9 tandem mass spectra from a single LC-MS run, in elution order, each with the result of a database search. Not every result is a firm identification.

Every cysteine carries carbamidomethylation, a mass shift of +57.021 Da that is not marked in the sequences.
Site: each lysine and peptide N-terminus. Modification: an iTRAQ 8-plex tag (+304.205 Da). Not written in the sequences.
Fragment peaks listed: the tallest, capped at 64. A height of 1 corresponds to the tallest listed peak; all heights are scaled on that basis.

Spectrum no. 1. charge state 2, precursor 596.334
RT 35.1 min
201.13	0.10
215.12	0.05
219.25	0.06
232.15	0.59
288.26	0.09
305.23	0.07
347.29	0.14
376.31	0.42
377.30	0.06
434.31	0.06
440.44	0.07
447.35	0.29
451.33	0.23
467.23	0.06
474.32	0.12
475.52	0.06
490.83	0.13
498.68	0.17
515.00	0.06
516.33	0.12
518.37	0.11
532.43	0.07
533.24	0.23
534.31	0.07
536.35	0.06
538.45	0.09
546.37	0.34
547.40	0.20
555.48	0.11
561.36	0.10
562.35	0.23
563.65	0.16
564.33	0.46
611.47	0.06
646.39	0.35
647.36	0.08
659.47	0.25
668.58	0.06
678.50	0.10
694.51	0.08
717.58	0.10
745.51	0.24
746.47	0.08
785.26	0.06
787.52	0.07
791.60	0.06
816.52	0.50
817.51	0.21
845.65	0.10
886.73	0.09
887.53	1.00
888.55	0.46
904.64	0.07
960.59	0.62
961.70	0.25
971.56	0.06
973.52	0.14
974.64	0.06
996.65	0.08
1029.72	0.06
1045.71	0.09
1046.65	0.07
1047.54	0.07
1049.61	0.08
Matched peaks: {"y2": 232.15, "y3": 347.29, "y5": 533.24, "y6": 646.39, "y7": 745.51, "y8": 816.52, "b1": 376.31, "b2": 447.35, "b3": 546.37, "b4": 659.47, "b6": 845.65, "b7": 960.59, "y2-NH3": 215.12, "y5-NH3": 516.33, "a3": 518.37, "b1 iso1": 377.30, "y5 iso1": 534.31, "y6 iso1": 647.36, "y7 iso1": 746.47, "y8 iso1": 817.51, "b7 iso1": 961.70}
Putative peptide: AAVLGEN[Deamidated]GR (prob. 99%)
Bond coverage: 6 of 8

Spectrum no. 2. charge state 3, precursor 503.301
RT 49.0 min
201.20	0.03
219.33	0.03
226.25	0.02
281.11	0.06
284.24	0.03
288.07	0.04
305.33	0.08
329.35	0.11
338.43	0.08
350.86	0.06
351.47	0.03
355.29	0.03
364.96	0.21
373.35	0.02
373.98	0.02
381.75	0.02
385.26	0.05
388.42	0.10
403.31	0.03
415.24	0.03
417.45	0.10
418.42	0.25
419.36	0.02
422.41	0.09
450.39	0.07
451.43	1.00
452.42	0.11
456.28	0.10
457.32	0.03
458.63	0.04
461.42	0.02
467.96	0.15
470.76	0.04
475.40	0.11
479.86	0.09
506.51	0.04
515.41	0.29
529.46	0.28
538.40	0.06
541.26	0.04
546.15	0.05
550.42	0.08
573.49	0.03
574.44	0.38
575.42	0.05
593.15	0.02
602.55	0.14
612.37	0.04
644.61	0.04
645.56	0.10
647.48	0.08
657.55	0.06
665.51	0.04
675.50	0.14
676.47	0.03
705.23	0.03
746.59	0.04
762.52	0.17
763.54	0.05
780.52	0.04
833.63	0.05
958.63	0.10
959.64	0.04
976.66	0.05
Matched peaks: {"y1": 451.43, "y1++": 226.25, "y2": 550.42, "y3": 665.51, "y4": 762.52, "y4++": 381.75, "y5": 833.63, "y5++": 417.45, "y6++": 467.96, "b1": 418.42, "b2": 475.40, "b3": 574.44, "b4": 675.50, "b4++": 338.43, "b5": 746.59, "b6++": 422.41, "b7": 958.63, "b7++": 479.86, "b8++": 529.46, "b4-H2O": 657.55, "b4-H2O++": 329.35, "b5-H2O++": 364.96, "b1 iso1": 419.36, "y1 iso1": 452.42, "b3 iso1": 575.42, "b4 iso1": 676.47, "y4 iso1": 763.54, "b7 iso1": 959.64}
Putative peptide: LGVTAD[Dehydrated]DVK (prob. 70%); or LGVTADD[Dehydrated]VK (prob. 20%)

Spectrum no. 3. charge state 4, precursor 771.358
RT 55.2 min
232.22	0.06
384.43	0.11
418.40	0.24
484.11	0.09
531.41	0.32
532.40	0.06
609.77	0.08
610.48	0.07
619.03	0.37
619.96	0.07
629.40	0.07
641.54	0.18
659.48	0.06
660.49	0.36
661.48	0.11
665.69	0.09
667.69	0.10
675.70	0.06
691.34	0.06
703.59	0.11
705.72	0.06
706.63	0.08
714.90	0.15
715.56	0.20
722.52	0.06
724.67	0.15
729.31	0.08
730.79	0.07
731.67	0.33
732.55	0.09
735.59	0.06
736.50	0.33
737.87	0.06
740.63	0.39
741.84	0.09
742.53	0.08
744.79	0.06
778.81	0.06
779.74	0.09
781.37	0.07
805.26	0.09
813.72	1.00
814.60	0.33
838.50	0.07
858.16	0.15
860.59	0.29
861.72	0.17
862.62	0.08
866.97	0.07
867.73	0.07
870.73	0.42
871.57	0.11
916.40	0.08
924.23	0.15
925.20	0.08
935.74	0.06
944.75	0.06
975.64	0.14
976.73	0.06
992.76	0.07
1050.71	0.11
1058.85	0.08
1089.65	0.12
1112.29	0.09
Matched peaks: {"y2": 232.22, "y6++": 384.43, "y11++": 641.54, "y14++": 866.97, "y15++": 924.23, "y16+++": 665.69, "y18++": 1112.29, "b1": 418.40, "b2": 531.41, "b3": 660.49, "b4": 731.67, "b5": 860.59, "b6": 975.64, "b7": 1089.65, "b8++": 619.03, "b15++": 1058.85, "y14-H2O++": 858.16, "a4 or y17+++": 703.59, "b2 iso1": 532.40, "b3 iso1": 661.48, "b4 iso1": 732.55, "b5 iso1": 861.72, "b6 iso1": 976.73}
Putative peptide: LIEAEDNM[Oxidation]NCQM[Dioxidation]SNITVTYRDGR (prob. 85%)
Bond coverage: 13 of 22

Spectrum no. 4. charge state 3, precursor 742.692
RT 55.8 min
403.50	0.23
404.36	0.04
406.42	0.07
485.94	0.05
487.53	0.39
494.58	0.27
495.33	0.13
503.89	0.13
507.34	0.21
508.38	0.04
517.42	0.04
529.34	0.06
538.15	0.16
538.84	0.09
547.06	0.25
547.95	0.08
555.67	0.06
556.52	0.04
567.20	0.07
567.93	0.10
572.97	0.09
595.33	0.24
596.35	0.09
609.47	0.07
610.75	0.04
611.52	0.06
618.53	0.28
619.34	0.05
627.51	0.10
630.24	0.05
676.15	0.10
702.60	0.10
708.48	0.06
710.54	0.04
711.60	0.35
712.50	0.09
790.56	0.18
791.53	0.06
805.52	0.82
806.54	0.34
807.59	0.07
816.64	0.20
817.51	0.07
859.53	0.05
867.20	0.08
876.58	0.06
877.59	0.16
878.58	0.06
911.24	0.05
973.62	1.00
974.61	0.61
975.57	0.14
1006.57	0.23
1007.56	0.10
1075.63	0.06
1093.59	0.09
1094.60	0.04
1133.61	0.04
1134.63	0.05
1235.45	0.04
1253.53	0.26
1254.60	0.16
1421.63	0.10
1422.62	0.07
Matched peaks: {"y4": 595.33, "y5": 708.48, "y6": 805.52, "y6++": 403.50, "y7": 876.58, "y8": 973.62, "y8++": 487.53, "y9": 1133.61, "y16++": 911.24, "b1": 406.42, "b2": 507.34, "b5": 790.56, "b6": 877.59, "b7": 1006.57, "b7++": 503.89, "b8": 1093.59, "b9": 1253.53, "b9++": 627.51, "b10++": 676.15, "b11": 1421.63, "b11++": 711.60, "b13++": 816.64, "b14++": 867.20, "b8-H2O": 1075.63, "b9-H2O++": 618.53, "b11-H2O++": 702.60, "b2 iso1": 508.38, "y4 iso1": 596.35, "b5 iso1": 791.53, "y6 iso1": 806.54, "b6 iso1": 878.58, "y8 iso1": 974.61, "b7 iso1": 1007.56, "b8 iso1": 1094.60, "b9 iso1": 1254.60, "b11 iso1": 1422.62}
Putative peptide: TTPDASESCPAPLTTW[Dioxidation]R (prob. 85%)
Bond coverage: 12 of 16

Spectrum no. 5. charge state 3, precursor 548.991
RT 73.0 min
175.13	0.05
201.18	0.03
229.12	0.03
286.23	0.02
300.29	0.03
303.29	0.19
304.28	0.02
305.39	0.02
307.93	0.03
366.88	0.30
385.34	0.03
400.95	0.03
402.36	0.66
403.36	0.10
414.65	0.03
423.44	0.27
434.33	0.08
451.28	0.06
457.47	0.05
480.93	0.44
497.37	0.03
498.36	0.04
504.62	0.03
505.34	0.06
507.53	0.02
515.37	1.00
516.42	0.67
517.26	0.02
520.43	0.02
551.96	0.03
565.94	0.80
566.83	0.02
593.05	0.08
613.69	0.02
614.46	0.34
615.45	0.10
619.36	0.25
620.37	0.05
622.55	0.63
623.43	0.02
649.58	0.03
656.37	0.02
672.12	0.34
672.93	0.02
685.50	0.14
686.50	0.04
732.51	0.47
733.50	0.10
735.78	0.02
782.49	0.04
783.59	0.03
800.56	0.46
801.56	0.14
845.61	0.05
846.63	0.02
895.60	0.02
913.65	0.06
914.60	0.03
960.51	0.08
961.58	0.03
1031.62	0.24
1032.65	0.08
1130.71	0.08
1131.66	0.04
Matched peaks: {"y1": 175.13, "y2": 303.29, "y3": 402.36, "y4": 515.37, "y5": 614.46, "y5++": 307.93, "y6": 685.50, "y7": 800.56, "y7++": 400.95, "y8": 913.65, "y8++": 457.47, "b1": 434.33, "b2": 505.34, "b3": 619.36, "b4": 732.51, "b4++": 366.88, "b5": 845.61, "b5++": 423.44, "b6": 960.51, "b6++": 480.93, "b7": 1031.62, "b8": 1130.71, "b8++": 565.94, "b9++": 622.55, "b10++": 672.12, "y2-NH3": 286.23, "y3-NH3": 385.34, "y4-H2O": 497.37, "y4-NH3": 498.36, "y3 iso1": 403.36, "y5 iso1": 615.45, "b3 iso1": 620.37, "y6 iso1": 686.50, "b4 iso1": 733.50, "y7 iso1": 801.56, "b5 iso1": 846.63, "y8 iso1": 914.60, "b6 iso1": 961.58, "b7 iso1": 1032.65, "b8 iso1": 1131.66}
Putative peptide: EANLLN[Deamidated]AVIVQR (prob. 99%)
Bond coverage: 11 of 11

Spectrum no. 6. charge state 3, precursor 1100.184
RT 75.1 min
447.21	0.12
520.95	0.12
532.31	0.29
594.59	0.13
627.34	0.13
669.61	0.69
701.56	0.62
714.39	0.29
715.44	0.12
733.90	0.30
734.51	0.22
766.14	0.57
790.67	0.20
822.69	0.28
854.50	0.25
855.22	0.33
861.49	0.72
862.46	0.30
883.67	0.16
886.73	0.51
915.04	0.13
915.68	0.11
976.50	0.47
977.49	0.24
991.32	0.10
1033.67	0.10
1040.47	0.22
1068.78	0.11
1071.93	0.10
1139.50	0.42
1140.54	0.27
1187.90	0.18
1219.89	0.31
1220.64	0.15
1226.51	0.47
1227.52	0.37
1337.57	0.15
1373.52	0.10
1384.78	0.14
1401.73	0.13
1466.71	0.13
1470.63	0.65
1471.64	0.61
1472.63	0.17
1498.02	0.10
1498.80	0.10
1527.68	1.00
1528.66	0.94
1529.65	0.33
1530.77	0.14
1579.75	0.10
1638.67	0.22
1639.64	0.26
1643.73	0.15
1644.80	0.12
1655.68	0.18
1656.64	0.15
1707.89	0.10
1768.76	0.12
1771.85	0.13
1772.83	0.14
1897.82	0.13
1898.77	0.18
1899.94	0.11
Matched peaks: {"y4": 627.34, "y5": 714.39, "y6": 861.49, "y7": 976.50, "y8": 1139.50, "y9": 1226.51, "y10": 1373.52, "y11": 1470.63, "y12": 1527.68, "y13": 1655.68, "y14": 1768.76, "y15": 1897.82, "b2": 532.31, "b7": 1040.47, "b7++": 520.95, "b8++": 594.59, "b10": 1401.73, "b10++": 701.56, "b11++": 766.14, "b12": 1643.73, "b12++": 822.69, "b13": 1771.85, "b13++": 886.73, "b14++": 915.04, "b19++": 1219.89, "y3-NH3": 447.21, "y13-NH3": 1638.67, "y5 iso1": 715.44, "y6 iso1": 862.46, "y7 iso1": 977.49, "y8 iso1": 1140.54, "y9 iso1": 1227.52, "y11 iso1": 1471.64, "y12 iso1": 1528.66, "y13-NH3 iso1": 1639.64, "b12 iso1": 1644.80, "y13 iso1": 1656.64, "b13 iso1": 1772.83, "y15 iso1": 1898.77}
Putative peptide: ARPPGQEM[Oxidation]VDELQGPFSYDFSYW[Dioxidation]AR (prob. 75%); or ARPP[Oxidation]GQEMVDELQGPFSYDFSYW[Dioxidation]AR (prob. 10%)

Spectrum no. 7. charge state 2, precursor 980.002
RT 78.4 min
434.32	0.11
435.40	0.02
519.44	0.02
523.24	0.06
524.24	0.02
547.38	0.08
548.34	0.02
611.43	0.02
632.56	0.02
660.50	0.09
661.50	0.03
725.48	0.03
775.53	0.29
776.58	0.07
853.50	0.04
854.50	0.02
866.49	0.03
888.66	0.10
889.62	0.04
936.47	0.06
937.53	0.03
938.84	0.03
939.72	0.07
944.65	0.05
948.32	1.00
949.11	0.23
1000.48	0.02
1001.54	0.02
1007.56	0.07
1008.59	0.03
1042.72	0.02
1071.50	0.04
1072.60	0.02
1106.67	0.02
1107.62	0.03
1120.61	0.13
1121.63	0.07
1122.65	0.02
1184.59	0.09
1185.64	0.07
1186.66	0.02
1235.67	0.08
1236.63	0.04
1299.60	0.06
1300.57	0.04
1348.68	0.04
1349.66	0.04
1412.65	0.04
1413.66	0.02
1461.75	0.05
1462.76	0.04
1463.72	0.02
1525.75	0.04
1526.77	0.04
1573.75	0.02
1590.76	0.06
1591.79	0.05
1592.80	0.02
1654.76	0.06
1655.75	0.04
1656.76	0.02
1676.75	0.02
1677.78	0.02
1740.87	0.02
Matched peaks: {"y5": 725.48, "y6": 853.50, "y7": 1000.48, "y8": 1071.50, "y9": 1184.59, "y10": 1299.60, "y11": 1412.65, "y12": 1525.75, "b1": 434.32, "b2": 547.38, "b3": 660.50, "b4": 775.53, "b5": 888.66, "b7": 1106.67, "b9": 1348.68, "y3-NH3": 523.24, "b1 iso1": 435.40, "y3-NH3 iso1": 524.24, "b2 iso1": 548.34, "b3 iso1": 661.50, "b4 iso1": 776.58, "y6 iso1": 854.50, "b5 iso1": 889.62, "y7 iso1": 1001.54, "y8 iso1": 1072.60, "y9 iso1": 1185.64, "y10 iso1": 1300.57, "b9 iso1": 1349.66, "y11 iso1": 1413.66, "y12 iso1": 1526.77}
Putative peptide: ELLDLAM[Oxidation]QNAW[Dioxidation]FR (prob. 85%)
Bond coverage: 9 of 12

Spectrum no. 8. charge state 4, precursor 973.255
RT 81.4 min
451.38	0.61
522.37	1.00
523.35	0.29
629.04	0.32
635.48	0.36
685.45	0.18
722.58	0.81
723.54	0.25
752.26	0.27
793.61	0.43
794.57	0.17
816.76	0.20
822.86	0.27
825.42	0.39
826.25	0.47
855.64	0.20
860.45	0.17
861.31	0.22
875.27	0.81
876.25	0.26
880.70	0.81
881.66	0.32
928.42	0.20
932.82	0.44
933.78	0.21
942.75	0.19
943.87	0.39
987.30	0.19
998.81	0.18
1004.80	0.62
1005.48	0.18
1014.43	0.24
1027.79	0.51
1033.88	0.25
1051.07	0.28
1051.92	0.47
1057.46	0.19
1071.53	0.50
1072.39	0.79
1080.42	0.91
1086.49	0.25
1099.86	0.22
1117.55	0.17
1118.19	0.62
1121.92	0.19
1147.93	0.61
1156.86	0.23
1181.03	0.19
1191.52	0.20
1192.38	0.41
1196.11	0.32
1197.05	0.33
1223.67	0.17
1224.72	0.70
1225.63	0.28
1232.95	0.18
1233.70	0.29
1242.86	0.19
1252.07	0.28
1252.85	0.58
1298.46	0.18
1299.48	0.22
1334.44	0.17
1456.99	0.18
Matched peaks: {"y1": 451.38, "y2": 522.37, "y3": 635.48, "y4": 722.58, "y5": 793.61, "y6": 880.70, "y9": 1223.67, "y18++": 1071.53, "y21++": 1252.07, "b5": 855.64, "b6": 942.75, "b12++": 752.26, "b13++": 825.42, "b14++": 875.27, "b16++": 987.30, "b18++": 1099.86, "b20++": 1191.52, "b23++": 1334.44, "y2 iso1": 523.35, "y4 iso1": 723.54, "y5 iso1": 794.57, "y6 iso1": 881.66}
Putative peptide: HLSNVSSTGSIDM[Oxidation]VDSPQLATLADEVSASLAK with a sodium ion in place of a proton (+21.982 Da) (unlocalised) (prob. 80%); or H[Oxidation]LSNVSSTGSIDMVDSPQLATLADEVSASLAK with a sodium ion in place of a proton (+21.982 Da) (unlocalised) (prob. 10%)

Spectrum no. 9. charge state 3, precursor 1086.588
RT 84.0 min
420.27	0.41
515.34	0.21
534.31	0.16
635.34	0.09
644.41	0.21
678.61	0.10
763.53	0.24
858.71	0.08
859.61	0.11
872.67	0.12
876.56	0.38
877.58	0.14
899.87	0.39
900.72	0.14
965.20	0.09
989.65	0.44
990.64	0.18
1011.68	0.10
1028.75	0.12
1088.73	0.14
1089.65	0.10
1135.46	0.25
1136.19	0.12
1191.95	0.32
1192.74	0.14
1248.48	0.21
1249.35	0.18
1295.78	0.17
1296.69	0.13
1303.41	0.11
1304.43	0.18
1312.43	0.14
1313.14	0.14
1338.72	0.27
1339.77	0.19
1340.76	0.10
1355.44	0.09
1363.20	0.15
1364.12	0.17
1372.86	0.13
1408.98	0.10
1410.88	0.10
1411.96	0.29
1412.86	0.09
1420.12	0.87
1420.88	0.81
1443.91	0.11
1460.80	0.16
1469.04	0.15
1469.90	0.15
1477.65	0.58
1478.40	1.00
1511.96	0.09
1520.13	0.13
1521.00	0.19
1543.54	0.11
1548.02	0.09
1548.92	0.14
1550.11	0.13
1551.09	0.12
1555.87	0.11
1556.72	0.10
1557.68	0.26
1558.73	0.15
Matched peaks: {"y5": 515.34, "y6": 644.41, "y12++": 678.61, "y19++": 1135.46, "y20++": 1191.95, "y21++": 1248.48, "y22++": 1312.43, "y24++": 1420.12, "b1": 420.27, "b2": 534.31, "b3": 635.34, "b4": 763.53, "b5": 876.56, "b6": 989.65, "b7": 1088.73, "b10": 1443.91, "y12-NH3": 1338.72, "y22-H2O++": 1303.41, "y24-H2O++": 1410.88, "y17++ or y9": 1028.75, "b20-H2O++ or y23++": 1363.20, "b5 iso1": 877.58, "b6 iso1": 990.64, "b7 iso1": 1089.65, "y12-NH3 iso1": 1339.77}
Putative peptide: DNTQLLVNQLW[Dioxidation]QLPTERVEEAVVAR (prob. 85%)
Bond coverage: 11 of 24

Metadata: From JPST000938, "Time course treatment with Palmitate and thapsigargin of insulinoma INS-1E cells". Sample origin: Rattus rattus. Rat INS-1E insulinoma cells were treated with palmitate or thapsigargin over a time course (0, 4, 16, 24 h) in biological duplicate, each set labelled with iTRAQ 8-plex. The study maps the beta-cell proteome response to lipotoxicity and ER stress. Conditions of this sample: material: INS-1E insulinoma cells; strain: INS-1E. Proteolytic enzyme: trypsin. Mass spectrometer: LTQ Orbitrap Velos. Fragmentation method: CID. Low-resolution MS/MS; allow 0.5 m/z on fragment masses.